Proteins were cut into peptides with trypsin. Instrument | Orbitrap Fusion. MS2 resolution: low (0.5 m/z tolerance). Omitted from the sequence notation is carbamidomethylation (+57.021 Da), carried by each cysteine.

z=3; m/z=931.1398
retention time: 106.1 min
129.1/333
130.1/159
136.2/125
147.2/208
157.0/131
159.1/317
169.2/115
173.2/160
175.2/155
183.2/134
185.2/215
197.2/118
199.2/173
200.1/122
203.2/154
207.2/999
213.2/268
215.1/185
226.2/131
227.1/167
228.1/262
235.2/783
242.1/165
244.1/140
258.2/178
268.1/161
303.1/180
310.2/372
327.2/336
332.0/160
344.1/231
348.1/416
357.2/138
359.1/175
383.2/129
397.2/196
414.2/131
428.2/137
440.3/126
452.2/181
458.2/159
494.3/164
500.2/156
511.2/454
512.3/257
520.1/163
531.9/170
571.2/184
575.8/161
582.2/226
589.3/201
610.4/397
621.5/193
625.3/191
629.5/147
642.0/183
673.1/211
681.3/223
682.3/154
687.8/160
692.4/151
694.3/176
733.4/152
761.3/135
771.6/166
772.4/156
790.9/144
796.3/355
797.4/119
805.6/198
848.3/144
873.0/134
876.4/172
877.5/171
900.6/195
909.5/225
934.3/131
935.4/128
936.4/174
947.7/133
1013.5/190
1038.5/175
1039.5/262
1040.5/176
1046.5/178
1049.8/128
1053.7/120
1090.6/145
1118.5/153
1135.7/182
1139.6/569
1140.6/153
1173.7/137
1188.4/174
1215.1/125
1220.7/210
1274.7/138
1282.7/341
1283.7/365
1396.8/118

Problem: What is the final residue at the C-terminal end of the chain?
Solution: K = lysine.

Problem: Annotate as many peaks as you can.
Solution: 147.2 (y1) | 310.2 (y2) | 397.2 (y3) | 199.2 (y3²⁺) | 511.2 (y4) | 610.4 (y5) | 796.3 (y6) | 1038.5 (y8) | 1139.6 (y9) | 235.2 (b2) | 348.1 (b3) | 589.3 (b6) | 1039.5 (b10) | 1282.7 (b12) | 642.0 (b12²⁺) | 129.1 (y1-H2O) | 494.3 (y4-NH3) | 458.2 (b5-H2O) | 207.2 (a2) | 136.2 (Y immonium) | 159.1 (W immonium) | 797.4 (y6 iso1) | 1040.5 (b10 iso1) | 1140.6 (y9 iso1)

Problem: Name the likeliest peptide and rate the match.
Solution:
  SFIAGILEHANEISAVTNQWVNSYK, probability 99%

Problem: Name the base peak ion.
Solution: The m/z 207.2 peak is a2, meaning the first 2 residues (SF), charge 1+, minus CO.

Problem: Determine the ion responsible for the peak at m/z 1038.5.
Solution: m/z 1038.5 is labelled y8, which refers to the last 8 residues (NQWVNSYK), charge 1+.